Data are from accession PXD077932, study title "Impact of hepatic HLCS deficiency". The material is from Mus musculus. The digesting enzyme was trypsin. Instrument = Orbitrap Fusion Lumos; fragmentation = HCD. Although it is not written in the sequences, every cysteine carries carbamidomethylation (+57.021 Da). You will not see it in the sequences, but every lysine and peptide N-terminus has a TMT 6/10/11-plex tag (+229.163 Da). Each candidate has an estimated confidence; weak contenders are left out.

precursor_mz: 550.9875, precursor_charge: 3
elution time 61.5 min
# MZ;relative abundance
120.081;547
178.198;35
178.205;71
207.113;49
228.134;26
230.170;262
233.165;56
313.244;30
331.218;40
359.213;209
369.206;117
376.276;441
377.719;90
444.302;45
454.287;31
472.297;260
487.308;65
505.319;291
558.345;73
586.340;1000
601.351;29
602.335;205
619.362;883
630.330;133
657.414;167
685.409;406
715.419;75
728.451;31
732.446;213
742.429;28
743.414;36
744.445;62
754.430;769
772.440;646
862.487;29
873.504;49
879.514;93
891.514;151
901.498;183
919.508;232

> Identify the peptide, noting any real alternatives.
ELNVSFINEK
Posterior probability: 99%

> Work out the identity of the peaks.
{"120.081": "imm F", "228.134": "int. LN", "230.170": "whole tag", "331.218": "a1", "359.213": "b1", "376.276": "y1", "444.302": "a2", "454.287": "b2-H2O", "472.297": "b2", "487.308": "y2-H2O", "505.319": "y2", "558.345": "a3", "586.340": "b3", "601.351": "y3-H2O", "602.335": "y3-NH3", "619.362": "y3", "657.414": "a4", "685.409": "b4", "715.419": "y4-NH3", "732.446": "y4", "744.445": "a5", "754.430": "b5-H2O", "772.440": "b5", "862.487": "y5-NH3", "879.514": "y5", "891.514": "a6", "901.498": "b6-H2O", "919.508": "b6"}